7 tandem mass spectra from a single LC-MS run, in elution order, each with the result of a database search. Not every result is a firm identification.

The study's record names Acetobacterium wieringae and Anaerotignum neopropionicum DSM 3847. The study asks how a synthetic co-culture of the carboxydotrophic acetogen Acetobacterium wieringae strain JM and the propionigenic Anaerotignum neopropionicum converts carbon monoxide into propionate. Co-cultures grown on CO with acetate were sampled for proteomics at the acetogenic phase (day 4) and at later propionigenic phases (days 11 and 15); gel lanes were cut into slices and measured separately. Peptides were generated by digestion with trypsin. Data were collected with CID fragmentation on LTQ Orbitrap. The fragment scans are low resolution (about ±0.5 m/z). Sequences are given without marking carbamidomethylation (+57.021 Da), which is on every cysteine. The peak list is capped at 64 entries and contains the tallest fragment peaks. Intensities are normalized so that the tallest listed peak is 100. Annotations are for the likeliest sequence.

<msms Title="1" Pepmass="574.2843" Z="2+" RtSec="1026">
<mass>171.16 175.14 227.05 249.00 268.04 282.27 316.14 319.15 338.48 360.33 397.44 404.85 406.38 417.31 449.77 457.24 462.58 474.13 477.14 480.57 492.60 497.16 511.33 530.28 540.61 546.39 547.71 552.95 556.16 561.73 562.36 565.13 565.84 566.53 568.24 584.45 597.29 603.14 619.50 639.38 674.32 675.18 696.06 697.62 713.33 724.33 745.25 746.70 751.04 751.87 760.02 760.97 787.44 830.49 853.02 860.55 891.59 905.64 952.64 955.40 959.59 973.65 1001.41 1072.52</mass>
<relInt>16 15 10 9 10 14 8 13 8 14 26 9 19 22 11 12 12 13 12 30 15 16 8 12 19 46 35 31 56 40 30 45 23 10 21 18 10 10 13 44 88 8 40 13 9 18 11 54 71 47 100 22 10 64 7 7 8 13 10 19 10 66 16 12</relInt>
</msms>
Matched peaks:
175.14,y(1)
417.31,y(3)
546.39,y(4)
674.32,y(5)
830.49,y(7)
959.59,y(8)
480.57,y(8)^2
474.13,b(5)
860.55,b(8)
973.65,b(9)
171.16,b(2)-18
713.33,b(7)-18
955.40,b(9)-18
565.13,prec-18^2
675.18,y(5)+i
Interpretation: STEGVQEEIR
Posterior probability: 98%

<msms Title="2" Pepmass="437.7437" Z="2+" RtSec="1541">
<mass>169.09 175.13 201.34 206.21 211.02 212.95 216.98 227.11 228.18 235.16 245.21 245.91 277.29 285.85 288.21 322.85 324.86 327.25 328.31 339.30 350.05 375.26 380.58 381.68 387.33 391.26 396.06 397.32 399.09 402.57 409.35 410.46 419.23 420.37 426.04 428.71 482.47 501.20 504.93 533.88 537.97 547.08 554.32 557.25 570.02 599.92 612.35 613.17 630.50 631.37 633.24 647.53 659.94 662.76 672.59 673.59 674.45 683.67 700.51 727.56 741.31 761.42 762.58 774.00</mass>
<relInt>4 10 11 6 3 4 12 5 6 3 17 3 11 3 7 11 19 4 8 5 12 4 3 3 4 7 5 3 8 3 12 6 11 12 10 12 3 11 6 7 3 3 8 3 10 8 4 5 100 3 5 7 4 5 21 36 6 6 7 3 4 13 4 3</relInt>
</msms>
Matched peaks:
175.13,y(1)
288.21,y(2)
387.33,y(3)
501.20,y(4)
630.50,y(5)
761.42,y(6)
245.21,b(2)
700.51,b(6)
612.35,y(5)-18
227.11,b(2)-18
216.98,a(2)
428.71,prec-18^2
631.37,y(5)+i
762.58,y(6)+i
Interpretation: IMENVLR
Posterior probability: 95%

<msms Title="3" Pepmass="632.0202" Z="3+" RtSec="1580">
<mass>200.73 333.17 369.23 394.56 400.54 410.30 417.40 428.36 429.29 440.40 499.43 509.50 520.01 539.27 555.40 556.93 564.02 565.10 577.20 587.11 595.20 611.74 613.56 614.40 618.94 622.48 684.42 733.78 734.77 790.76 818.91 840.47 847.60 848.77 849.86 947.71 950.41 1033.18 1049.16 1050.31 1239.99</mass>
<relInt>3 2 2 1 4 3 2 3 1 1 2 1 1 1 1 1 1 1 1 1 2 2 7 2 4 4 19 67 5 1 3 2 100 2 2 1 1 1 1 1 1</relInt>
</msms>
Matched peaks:
684.42,y(13)^2
733.78,y(14)^2
818.91,y(16)^2
847.60,y(17)^2
428.36,b(5)
618.94,y(12)-18^2
410.30,b(5)-18
622.48,b(7)-18
429.29,b(5)+i
Interpretation: TVGGIVLPGSAQEKPQQGK
Posterior probability: 90%

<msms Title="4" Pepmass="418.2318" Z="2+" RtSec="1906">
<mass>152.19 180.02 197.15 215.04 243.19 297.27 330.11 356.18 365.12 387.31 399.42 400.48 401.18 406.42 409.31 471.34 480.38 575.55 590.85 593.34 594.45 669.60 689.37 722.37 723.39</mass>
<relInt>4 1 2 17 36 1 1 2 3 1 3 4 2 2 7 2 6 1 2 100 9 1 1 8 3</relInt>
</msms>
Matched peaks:
365.12,y(3)
480.38,y(4)
593.34,y(5)
722.37,y(6)
243.19,b(2)
356.18,b(3)
689.37,b(6)
215.04,a(2)
409.31,prec-18^2
594.45,y(5)+i
723.39,y(6)+i
Interpretation: LEIDFAK
Posterior probability: 90%

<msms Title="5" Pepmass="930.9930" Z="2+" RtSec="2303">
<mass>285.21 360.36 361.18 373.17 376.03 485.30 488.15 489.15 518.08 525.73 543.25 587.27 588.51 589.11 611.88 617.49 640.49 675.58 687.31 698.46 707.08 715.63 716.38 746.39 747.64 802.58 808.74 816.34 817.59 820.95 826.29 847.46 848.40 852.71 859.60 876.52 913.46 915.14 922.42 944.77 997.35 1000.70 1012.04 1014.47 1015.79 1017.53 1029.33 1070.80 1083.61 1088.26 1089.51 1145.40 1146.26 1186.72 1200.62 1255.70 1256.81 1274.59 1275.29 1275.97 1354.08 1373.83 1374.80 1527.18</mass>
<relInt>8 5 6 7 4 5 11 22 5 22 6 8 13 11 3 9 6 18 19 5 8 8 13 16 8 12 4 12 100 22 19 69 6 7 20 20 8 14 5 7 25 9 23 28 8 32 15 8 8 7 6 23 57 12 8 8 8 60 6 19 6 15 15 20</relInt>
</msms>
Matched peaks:
376.03,y(4)
489.15,y(5)
588.51,y(6)
675.58,y(7)
746.39,y(8)
847.46,y(9)
1017.53,y(11)
1145.40,y(13)
1274.59,y(14)
1373.83,y(15)
687.31,y(15)^2
817.59,y(17)^2
488.15,b(5)
587.27,b(6)
716.38,b(7)
1014.47,b(11)
1186.72,b(13)
698.46,b(7)-18
826.29,b(9)-18
1255.70,b(14)-18
816.34,a(9)
848.40,y(9)+i
1256.81,b(14)-18+i
1374.80,y(15)+i
Interpretation: VGAPYVEGAAVTASVLGDGK
Posterior probability: 99%

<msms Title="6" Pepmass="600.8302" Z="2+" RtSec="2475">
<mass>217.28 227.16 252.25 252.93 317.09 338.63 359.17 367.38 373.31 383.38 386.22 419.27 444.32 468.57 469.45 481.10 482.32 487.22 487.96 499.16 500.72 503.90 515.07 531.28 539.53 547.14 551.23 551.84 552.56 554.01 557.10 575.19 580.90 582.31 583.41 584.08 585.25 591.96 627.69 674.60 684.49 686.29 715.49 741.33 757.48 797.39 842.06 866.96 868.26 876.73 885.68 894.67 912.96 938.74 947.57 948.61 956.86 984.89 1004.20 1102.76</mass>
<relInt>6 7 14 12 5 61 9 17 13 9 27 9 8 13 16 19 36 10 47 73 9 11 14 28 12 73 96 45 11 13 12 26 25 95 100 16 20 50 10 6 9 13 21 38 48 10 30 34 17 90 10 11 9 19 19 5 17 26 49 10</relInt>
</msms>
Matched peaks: none made
Interpretation: unidentified

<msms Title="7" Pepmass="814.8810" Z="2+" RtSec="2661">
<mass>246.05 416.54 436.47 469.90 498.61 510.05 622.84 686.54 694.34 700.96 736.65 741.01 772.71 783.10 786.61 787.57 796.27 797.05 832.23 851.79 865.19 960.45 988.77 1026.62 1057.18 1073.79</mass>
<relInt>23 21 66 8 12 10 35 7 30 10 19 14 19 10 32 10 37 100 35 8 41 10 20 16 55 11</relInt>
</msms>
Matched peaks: none made
Interpretation: no confident match